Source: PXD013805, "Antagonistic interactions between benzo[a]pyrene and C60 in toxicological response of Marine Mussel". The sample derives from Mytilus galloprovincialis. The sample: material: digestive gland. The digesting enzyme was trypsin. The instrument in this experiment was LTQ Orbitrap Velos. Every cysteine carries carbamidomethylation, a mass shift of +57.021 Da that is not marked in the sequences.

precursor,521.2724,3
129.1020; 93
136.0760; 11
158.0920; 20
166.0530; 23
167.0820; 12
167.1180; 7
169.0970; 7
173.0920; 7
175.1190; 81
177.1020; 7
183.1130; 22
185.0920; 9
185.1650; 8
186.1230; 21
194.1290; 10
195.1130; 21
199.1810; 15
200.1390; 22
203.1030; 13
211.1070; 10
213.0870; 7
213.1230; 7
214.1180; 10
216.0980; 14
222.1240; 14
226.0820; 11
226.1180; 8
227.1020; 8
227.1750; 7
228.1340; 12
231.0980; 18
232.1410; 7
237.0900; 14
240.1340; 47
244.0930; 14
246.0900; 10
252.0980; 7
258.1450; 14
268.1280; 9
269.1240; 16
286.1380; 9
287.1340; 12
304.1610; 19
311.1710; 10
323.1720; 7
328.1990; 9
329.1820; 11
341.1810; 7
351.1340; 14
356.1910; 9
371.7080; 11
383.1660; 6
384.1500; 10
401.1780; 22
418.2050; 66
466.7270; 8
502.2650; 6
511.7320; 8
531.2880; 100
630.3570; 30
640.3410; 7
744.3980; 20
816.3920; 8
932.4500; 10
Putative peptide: AKEKTEMNVLNER (prob. 99%)
Chemical formula: C64H112N20O23S; Matched intensity: 59%; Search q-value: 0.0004; Protein match: Uncharacterized protein (MGAL_10B077567, A0A8B6HIW0); Residues: 79-91; Organism: Mytilus galloprovincialis; Neutral mass: 1560.795 Da
Marked peaks: y1 (175.1190), y2 (304.1610), y3 (418.2050), y4 (531.2880), y5 (630.3570), y6 (744.3980), b2 (200.1390), b3 (329.1820), b8 (932.4500), b8++ (466.7270), y1-NH3 (158.0920), y2-NH3 (287.1340), y3-NH3 (401.1780), b2-NH3 (183.1130), b3-H2O (311.1710), NV-CO internal (186.1230), TE-CO internal (203.1030), TE-H2O internal (213.0870), NV internal (214.1180), NE-CO internal (216.0980), NE-H2O internal (226.0820), LN internal (228.1340), TE internal (231.0980), KE-H2O internal (240.1340), NE internal (244.0930), MN internal (246.0900), KE internal (258.1450)